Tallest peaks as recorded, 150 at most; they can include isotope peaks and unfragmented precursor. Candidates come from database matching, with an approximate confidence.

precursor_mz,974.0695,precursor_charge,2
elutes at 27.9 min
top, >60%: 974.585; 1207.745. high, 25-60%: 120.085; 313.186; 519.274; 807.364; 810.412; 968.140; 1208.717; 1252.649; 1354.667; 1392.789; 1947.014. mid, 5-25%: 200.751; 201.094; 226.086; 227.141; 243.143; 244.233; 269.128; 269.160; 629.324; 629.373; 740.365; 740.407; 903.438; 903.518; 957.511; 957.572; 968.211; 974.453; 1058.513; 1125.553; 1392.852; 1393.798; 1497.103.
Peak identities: 1207.745 (y12) | 313.186 (b3 +AIQ) | 740.407 (b7) | 243.143 (y2-H2O)
Best match: AIQIEGQPIILTGAPAINK
Reliability: 60%

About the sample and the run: Sample details: organism: Schwanniomyces etchellsii; strain: CECT 11406; material: yeast cells. Proteins were digested with trypsin. Tandem mass spectra were obtained on TripleTOF 6600+.